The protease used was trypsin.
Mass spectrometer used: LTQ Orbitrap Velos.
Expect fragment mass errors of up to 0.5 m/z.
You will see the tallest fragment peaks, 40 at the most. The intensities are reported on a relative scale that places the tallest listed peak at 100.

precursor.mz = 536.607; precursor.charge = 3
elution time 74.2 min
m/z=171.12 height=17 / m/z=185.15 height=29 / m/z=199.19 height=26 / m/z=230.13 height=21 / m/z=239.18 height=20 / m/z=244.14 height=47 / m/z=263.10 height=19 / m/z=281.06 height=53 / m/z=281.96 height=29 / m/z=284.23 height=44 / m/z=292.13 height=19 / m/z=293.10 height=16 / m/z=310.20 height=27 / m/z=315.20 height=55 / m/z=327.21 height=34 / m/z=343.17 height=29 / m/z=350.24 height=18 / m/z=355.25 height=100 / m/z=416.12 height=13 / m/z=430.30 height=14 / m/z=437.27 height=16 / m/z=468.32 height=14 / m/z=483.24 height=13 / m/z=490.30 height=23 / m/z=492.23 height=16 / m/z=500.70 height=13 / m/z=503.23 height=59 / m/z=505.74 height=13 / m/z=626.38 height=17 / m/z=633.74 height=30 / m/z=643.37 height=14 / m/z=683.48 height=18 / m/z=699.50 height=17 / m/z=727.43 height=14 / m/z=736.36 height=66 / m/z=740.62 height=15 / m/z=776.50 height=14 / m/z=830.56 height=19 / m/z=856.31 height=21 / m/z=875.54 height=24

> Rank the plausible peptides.
AGDVSNVTKPFETSR
Estimated probability: 0.99

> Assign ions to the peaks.
492.23	y_4
736.36	y_6 +PF
483.24	y_8²⁺ +TK
633.74	y_11²⁺ +SNV
740.62	y_13²⁺ +DV
244.14	b_3 +AGD
343.17	b_4 +V
430.30	b_5 +S
643.37	b_7 +NV
315.20	a_4